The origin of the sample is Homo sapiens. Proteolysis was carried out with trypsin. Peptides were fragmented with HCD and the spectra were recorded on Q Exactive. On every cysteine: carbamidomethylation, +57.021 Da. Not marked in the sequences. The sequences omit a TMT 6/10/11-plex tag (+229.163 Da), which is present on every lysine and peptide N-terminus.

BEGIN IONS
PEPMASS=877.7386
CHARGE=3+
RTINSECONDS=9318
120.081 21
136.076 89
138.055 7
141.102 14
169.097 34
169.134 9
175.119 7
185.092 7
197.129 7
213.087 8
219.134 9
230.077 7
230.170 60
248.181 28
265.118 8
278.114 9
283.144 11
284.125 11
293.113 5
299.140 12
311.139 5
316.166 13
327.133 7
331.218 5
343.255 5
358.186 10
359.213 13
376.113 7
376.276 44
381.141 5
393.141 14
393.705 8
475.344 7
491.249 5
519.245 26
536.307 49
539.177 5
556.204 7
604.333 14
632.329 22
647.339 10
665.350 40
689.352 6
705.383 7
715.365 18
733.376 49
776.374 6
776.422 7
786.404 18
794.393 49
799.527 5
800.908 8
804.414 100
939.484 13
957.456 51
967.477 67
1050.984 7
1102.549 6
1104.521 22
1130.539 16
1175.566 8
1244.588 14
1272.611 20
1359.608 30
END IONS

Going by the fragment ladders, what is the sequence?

Precursor m/z 877.7386 at 3+ works out to 2630.194 Da neutral mass.

y ions read from the C-terminal end; the starting point is water plus a proton (19.018):
y1 376.276: +357.258 = K(+229.16)
y2 536.307: +160.031 = C(+57.02)
y3 665.350: +129.043 = E
y4 794.393: +129.043 = E
y5 957.456: +163.063 = Y
y6 1104.521: +147.065 = F
y7 1175.566: +71.045 = A
y8 1272.611: +97.045 = P
MH+ exceeds the last y ion by 1358.59, corresponding to residues left unassigned

Starting from a proton (1.007), the b series reads from the N-terminus:
b1 359.213: +358.206 = E with the terminal +229.16
b2 519.245: +160.032 = C(+57.02)
b3 632.329: +113.084 = L/I
b4 733.376: +101.047 = T
b5 804.414: +71.038 = A
b6 967.477: +163.063 = Y
b7 1130.539: +163.062 = Y
b8 1244.588: +114.049 = N
b9 1359.608: +115.020 = D

With a calculated mass of 2630.207 Da, ECLTAYYNDPAFYEECK is the matched peptide. Note that the steps do not separate L from I.

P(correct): 0.90
Labelled peaks: immonium F 120.081; immonium Y 136.076; internal-PA-CO 141.102; internal-PA 169.097; internal-DP-CO 185.092; internal-DP 213.087; internal-ND 230.077; tag ion 230.170; internal-YE-CO 265.118; internal-YN 278.114; internal-FY-CO 283.144; internal-DPA 284.125; internal-YE 293.113; internal-YY-CO 299.140; internal-FY 311.139; internal-PAF 316.166; internal-YY 327.133; a1 331.218; b1 359.213; y1 376.276; internal-YND 393.141; a2 491.249; b2 519.245; y2 536.307; internal-YYND 556.204; a3 604.333; b3 632.329; y3-H2O 647.339; y3 665.350; a4 705.383; b4-H2O 715.365; b4 733.376; a5 776.422; b5-H2O 786.404; y4 794.393; b5 804.414; a6 939.484; y5 957.456; b6 967.477; a7 1102.549; y6 1104.521; b7 1130.539; y7 1175.566; b8 1244.588; y8 1272.611; b9 1359.608